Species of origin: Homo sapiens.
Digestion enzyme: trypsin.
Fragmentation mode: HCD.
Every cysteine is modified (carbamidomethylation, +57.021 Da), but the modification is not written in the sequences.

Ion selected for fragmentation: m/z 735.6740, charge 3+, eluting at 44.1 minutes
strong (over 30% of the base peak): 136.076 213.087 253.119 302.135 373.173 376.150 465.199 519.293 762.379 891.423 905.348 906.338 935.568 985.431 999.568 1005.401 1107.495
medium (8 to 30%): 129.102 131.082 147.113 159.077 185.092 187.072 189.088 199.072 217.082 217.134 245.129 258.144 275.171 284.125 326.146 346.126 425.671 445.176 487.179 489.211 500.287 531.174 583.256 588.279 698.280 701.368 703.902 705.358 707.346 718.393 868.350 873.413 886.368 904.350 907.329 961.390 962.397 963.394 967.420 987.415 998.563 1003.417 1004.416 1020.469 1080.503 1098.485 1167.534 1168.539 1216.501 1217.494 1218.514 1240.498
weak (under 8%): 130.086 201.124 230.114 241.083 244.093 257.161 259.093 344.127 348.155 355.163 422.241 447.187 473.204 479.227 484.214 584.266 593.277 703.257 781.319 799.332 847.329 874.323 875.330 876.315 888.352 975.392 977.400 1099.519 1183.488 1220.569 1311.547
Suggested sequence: [Gln->pyro-Glu]-QDKPMDTSVLSEEGGEPFQK [99%]
Elemental formula: C94H145N23O36S; Intensity explained: 35%; Bonds covered: 15 of 19; Precursor neutral mass: 2204.000 Da; Order not shown by the fragments: Q1-K3, P4-M5, G15-E16
Fragment matches: 129.10: y1-H2O; 130.09: y1-NH3; 147.11: y1; 199.07: a2; 244.09: int(EGG); 257.16: y2-H2O; 258.14: y2-NH3; 275.17: y2; 284.13: int(GEP); 344.13: int(PMD); 346.13: int(SEE); 355.16: b3; 422.24: y3; 445.18: int(PMDT); 484.21: b9-H2O^2+; 519.29: y4; 583.26: b5; 584.27: b11-H2O^2+; 593.28: b11^2+; 698.28: b6; 705.36: y6; 762.38: y7; 781.32: b7-H2O; 799.33: b7; 868.35: b8-H2O; 873.41: y8-H2O; 886.37: b8; 891.42: y8; 967.42: b9-H2O; 985.43: b9; 1020.47: y9; 1080.50: b10-H2O; 1107.50: y10; 1167.53: b11-H2O; 1168.54: b11-H2O isotope